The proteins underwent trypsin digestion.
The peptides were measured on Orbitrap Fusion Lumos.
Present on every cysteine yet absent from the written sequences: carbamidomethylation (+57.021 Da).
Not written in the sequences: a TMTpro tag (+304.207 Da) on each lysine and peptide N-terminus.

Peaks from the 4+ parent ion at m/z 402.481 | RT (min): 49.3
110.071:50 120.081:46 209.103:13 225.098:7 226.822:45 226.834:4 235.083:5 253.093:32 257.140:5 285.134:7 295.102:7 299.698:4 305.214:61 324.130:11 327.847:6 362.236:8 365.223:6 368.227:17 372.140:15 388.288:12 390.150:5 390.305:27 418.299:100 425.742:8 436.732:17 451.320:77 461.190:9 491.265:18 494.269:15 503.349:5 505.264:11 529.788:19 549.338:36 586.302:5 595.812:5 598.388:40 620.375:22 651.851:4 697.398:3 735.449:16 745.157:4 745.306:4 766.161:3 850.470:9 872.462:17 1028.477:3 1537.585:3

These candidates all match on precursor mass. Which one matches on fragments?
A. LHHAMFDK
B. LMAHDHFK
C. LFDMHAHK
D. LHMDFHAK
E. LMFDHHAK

B; LMAHDHFK. Count the b and y ions that match: 2 for A, 15 for B, 2 for C, 2 for D and 4 for E.

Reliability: 0.99
Ion assignments: b1 = 418.299 | y1 = 451.320 | intact tag = 305.214 | immonium H = 110.071 | immonium F = 120.081 | y2 = 598.388 | b2 = 549.338 | int(HD) = 253.093 | a1 = 390.305 | b3 = 620.375 | y6++ = 529.788 | b5++ = 436.732 | b5 = 872.462 | y3++ = 368.227 | y3 = 735.449 | y5++ = 494.269 | int(AH) = 209.103 | b6++ = 505.264 | int(AHD) = 324.130 | int(AHDH) = 461.190 | y4 = 850.470 | y4++ = 425.742 | int(HF) = 285.134 | int(HD-CO) = 225.098 | int(HDH) = 390.150 | int(HF-CO) = 257.140 | y7-H2O++ = 586.302 | y2++ = 299.698